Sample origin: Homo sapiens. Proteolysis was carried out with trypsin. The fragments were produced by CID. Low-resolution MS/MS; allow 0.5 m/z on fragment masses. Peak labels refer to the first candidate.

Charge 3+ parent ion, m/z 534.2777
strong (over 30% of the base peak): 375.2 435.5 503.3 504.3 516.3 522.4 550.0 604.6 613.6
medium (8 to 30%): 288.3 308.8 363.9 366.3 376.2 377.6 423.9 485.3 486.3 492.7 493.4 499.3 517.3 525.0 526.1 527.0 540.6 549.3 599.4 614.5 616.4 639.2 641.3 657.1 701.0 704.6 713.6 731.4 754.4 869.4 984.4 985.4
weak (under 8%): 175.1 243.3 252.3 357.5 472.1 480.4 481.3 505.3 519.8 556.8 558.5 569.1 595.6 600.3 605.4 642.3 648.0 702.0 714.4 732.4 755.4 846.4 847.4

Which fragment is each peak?
* 175.1 = y1
* 288.3 = y2
* 366.3 = y6++
* 423.9 = y7++
* 435.5 = b7++
* 480.4 = y8++
* 485.3 = y4-NH3 or y12+++
* 492.7 = b8++
* 558.5 = y9++
* 613.6 = y10-H2O++
* 731.4 = y6
* 732.4 = y6 13C
* 846.4 = y7
* 984.4 = b8
* 985.4 = b8 13C

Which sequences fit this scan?
1) M(ox)PLQRLDNDVDLR	90%
2) FHQLDIDDLQSIR with an M+1 precursor	5%

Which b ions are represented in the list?
b7 and b8.